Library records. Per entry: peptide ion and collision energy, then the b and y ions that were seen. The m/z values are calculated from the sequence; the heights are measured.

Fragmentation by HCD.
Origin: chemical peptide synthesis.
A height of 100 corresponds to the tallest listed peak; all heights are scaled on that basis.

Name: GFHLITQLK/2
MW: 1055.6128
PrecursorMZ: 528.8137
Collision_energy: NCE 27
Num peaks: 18
147.113 10 y1
205.097 2 b2
260.197 7 y2
342.156 36 b3
388.255 2 y3
399.219 1 b7 2+
426.769 100 y7 2+
455.240 16 b4
455.761 1 b8 2+
489.303 14 y4
500.303 5 y8 2+
568.324 8 b5
602.387 32 y5
669.372 3 b6
715.471 42 y6
797.430 7 b7
852.530 9 y7
910.515 6 b8

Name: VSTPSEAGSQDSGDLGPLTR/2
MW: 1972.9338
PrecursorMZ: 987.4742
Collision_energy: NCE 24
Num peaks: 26
175.119 4 y1
276.167 3 y2
486.303 4 y4
543.325 13 y5
601.283 3 b6
656.409 8 y6
672.320 3 b7
729.341 2 b8
751.858 2 y15 2+
771.436 1 y7
828.457 4 y8
843.900 100 y17 2+
894.424 29 y18 2+
915.489 7 y9
937.940 2 y19 2+
944.432 2 b10
1030.516 9 y10
1059.459 2 b11
1158.575 6 y11
1245.607 6 y12
1302.628 21 y13
1373.666 13 y14
1431.623 3 b15
1502.708 3 y15
1589.740 2 y16
1686.793 5 y17

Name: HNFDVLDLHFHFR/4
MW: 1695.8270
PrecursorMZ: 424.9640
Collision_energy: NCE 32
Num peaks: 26
175.119 15 y1
230.127 1 y3 2+
252.109 46 b2
257.606 2 b4 2+
303.661 3 y4 2+
322.187 17 y2
362.194 1 y8 3+
363.682 2 b6 2+
372.190 76 y5 2+
399.178 27 b3
428.732 31 y6 2+
459.246 43 y3
477.738 5 b8 2+
486.246 48 y7 2+
514.204 100 b4
542.788 32 y8 2+
592.322 3 y9 2+
606.315 93 y4
613.273 31 b5
649.836 1 y10 2+
726.357 3 b6
743.374 28 y5
841.384 1 b7
856.458 5 y6
954.468 1 b8
971.485 6 y7

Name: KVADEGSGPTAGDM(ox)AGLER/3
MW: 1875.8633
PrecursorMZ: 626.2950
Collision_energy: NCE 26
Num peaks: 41
175.119 7 y1
228.171 3 b2
299.208 4 b3
304.162 9 y2
346.673 12 y6 2+
372.680 2 b8 2+
404.187 10 y7 2+
414.235 7 b4
417.246 6 y3
421.206 4 b9 2+
432.698 15 y8 2+
468.216 29 y9 2+
471.730 15 b10 2+
474.267 43 y4
507.249 8 b11 2+
535.759 6 b12 2+
543.277 7 b5
545.304 40 y5
567.266 24 y11 2+
593.273 12 b13 2+
595.777 10 y12 2+
600.299 4 b6
666.790 9 b14 2+
667.804 2 y14 2+
687.331 12 b7
692.340 22 y6
702.309 5 b15 2+
730.820 2 b16 2+
732.325 1 y15 2+
744.352 41 b8
787.362 2 b17 2+
807.367 25 y7
825.357 1 y17 2+
864.388 100 y8
935.425 31 y9
942.453 27 b10
1013.490 19 b11
1036.473 12 y10
1070.511 6 b12
1133.526 2 y11
1185.538 4 b13

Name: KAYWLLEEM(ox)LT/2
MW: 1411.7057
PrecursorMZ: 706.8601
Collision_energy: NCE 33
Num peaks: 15
120.066 34 y1
200.139 18 b2
233.150 52 y2
363.203 38 b3
380.185 14 y3
388.229 7 b6 2+
452.750 12 b7 2+
517.271 9 b8 2+
549.282 43 b4
590.789 5 b9 2+
662.366 100 b5
775.450 96 b6
904.493 66 b7
1033.535 95 b8
1180.571 58 b9

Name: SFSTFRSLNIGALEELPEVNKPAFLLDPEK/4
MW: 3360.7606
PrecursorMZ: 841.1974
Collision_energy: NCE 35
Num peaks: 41
147.113 17 y1
235.108 20 b2
276.155 9 y2
322.140 4 b3
373.208 100 y3
423.187 2 b4
488.235 15 y4
520.762 3 b9 2+
532.959 2 y14 3+
577.304 3 b10 2+
601.319 8 y5
605.814 3 b11 2+
641.333 4 b12 2+
685.888 5 y12 2+
714.403 9 y6
726.357 8 b6
750.409 2 y13 2+
798.935 26 y14 2+
813.389 5 b7
855.477 7 y15 2+
861.472 9 y7
883.460 7 b16 2+
883.462 7 b24 3+
919.999 1 y16 2+
926.473 10 b8
932.509 5 y8
984.520 3 y17 2+
1029.545 53 b28 3+
1029.562 53 y9
1040.516 44 b9
1153.600 8 b10
1157.656 7 y10
1210.621 10 b11
1271.699 12 y11
1281.659 25 b12
1370.768 6 y12
1394.743 2 b13
1499.810 3 y13
1523.785 2 b14
1596.863 14 y14
1652.828 3 b15

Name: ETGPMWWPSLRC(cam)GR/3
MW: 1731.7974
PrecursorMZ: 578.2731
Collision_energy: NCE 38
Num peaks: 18
175.119 14 y1
231.098 4 b2
232.140 2 y2
331.182 2 y5 2+
374.698 5 y6 2+
392.171 5 y3
423.224 84 y7 2+
516.264 99 y8 2+
609.303 100 y9 2+
671.324 2 b11 2+
674.824 54 y10 2+
723.350 20 y11 2+
748.388 3 y6
751.861 36 y12 2+
802.385 6 y13 2+
845.441 21 y7
1031.520 3 y8
1217.600 1 y9

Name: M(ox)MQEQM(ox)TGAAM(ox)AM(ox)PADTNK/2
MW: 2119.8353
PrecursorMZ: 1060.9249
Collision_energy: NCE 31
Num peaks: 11
261.156 11 y2
279.083 10 b2
362.203 22 y3
407.142 26 b3
477.230 19 y4
536.184 11 b4
645.320 100 y6
792.356 11 y7
863.393 15 y8
1010.428 11 y9
1209.524 12 y12